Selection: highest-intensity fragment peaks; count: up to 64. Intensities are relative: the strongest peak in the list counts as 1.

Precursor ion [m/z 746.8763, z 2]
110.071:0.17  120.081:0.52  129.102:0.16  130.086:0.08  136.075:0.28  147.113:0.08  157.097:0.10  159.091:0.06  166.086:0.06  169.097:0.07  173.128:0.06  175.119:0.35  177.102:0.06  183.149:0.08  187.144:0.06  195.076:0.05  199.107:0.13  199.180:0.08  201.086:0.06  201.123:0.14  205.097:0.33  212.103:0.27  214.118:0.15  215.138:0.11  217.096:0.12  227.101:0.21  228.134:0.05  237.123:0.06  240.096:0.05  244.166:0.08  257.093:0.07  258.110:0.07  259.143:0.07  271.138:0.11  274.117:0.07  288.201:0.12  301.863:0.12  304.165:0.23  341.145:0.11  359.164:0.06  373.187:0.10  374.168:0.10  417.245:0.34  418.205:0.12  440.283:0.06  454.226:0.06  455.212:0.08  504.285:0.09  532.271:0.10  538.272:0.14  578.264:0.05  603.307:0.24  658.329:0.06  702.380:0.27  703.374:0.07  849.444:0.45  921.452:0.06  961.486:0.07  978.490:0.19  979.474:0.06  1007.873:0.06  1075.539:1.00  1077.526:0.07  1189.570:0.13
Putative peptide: FGVNPEFVADLER
How sure: 98%
Modified residues: none
Chemical formula: C68H101N17O21
Calculated monoisotopic mass: 1491.7358 Da
Precursor mass error: +1.5 ppm
Explained intensity: 63%
Backbone bonds with an ion: 10 of 12
Precursor neutral mass: 1491.738 Da
Peptide ends: one end was not made by the enzyme
Labelled peaks: 175.119 y1, 417.245 y3, 532.271 y4, 603.307 y5, 702.380 y6, 849.444 y7, 978.490 y8, 1075.539 y9, 538.272 y9²⁺, 205.097 b2, 304.165 b3, 418.205 b4, 177.102 a2, 129.102 internal GV-CO, 157.097 internal GV, 199.107 internal PE-CO, 212.103 internal NP, 214.118 internal VN, 227.101 internal PE, 271.138 internal GVN, 341.145 internal NPE, 374.168 internal PEF, 120.081 F immonium

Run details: Enzyme used for proteolysis: trypsin. Instrument and fragmentation method: Q Exactive, HCD.